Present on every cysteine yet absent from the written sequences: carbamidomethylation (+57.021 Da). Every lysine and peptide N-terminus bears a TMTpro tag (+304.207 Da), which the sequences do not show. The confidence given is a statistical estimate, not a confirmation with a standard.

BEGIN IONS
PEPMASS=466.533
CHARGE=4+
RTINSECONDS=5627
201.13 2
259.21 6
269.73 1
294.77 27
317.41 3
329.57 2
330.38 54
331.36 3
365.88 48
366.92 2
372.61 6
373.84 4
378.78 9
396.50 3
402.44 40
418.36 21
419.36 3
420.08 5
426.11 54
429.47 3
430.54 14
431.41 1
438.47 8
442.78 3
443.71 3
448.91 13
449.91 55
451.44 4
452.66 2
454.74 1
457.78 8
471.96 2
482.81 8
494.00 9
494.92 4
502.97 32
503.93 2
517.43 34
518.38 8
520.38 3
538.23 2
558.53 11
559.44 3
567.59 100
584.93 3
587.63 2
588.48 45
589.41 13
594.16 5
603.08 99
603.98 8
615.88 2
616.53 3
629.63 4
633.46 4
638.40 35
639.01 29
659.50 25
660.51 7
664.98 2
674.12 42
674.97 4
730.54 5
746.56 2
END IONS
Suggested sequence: no confident match

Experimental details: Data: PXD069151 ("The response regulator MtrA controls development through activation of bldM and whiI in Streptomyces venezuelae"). Material from Streptomyces venezuelae was analysed. Sample conditions: strain: NRRL B-65442; material: mycelium from agar colonies; time: 5 days; mixed channels: wild type and mtrA deletion, each on MYM agar and R2YE agar; genome: NZ_CP018074.1. Protease used: trypsin. Spectra were recorded on Orbitrap Eclipse using CID fragmentation. Expect fragment mass errors of up to 0.5 m/z.